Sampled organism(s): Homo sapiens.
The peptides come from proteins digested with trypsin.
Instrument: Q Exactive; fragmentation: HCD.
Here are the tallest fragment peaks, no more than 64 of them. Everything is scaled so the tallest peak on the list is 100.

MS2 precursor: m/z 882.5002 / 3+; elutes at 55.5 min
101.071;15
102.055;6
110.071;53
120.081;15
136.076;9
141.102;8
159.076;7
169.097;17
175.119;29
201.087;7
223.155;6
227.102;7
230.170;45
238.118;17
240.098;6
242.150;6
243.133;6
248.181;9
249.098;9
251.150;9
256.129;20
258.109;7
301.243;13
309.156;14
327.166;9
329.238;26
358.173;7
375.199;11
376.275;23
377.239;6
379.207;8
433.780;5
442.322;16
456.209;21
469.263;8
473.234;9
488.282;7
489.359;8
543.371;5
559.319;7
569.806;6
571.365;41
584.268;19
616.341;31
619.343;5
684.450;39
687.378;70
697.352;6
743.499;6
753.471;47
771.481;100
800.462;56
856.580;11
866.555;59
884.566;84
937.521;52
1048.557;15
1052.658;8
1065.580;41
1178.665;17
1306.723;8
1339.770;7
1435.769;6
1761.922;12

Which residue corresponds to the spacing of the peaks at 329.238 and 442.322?
The gap equals 113.084 and corresponds to leucine or isoleucine (L/I), which has a residue mass of 113.084.

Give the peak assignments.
[(175.119, "y1 +R"), (375.199, "y3 +AE"), (488.282, "y4 +I"), (559.319, "y5 +A"), (616.341, "y6 +G"), (687.378, "y7 +A"), (800.462, "y8 +L"), (937.521, "y9 +H"), (469.263, "y9(2+)"), (1065.580, "y10 +Q"), (1178.665, "y11 +I"), (1306.723, "y12 +Q"), (1435.769, "y13 +E"), (1761.922, "y17"), (329.238, "b1 +[+229.1629]-V"), (442.322, "b2 +L"), (571.365, "b3 +E"), (684.450, "b4 +L"), (771.481, "b5 +S"), (884.566, "b6 +I"), (1052.658, "b8 +PA"), (1339.770, "b11 +SAE"), (358.173, "y3-17"), (1048.557, "y10-17"), (753.471, "b5-18"), (866.555, "b6-18"), (301.243, "a1"), (543.371, "a3"), (141.102, "internal PA-28"), (159.076, "internal AS"), (169.097, "internal PA"), (201.087, "internal AE"), (223.155, "internal HL-28"), (238.118, "internal PAS-18"), (240.098, "internal EQ-18"), (242.150, "internal QI"), (243.133, "internal LE"), (251.150, "internal HL"), (256.129, "internal PAS"), (258.109, "internal EQ"), (327.166, "internal PASA"), (379.207, "internal IQH"), (456.209, "internal PASAE"), (584.268, "internal PASAEQ"), (101.071, "immonium Q"), (102.055, "immonium E"), (110.071, "immonium H"), (230.170, "tag ion")]

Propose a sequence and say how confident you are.
- [+229.1629]-VLELSIPASAEQIQHLAGAIAER | 99%

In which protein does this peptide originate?
Laminin subunit beta-2 (LAMB2, P55268), residues 1540 to 1562.

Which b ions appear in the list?
b1, b2, b3, b4, b5, b6, b8 and b11.

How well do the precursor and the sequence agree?
The calculated m/z is 882.4990, so the error is +1.4 ppm.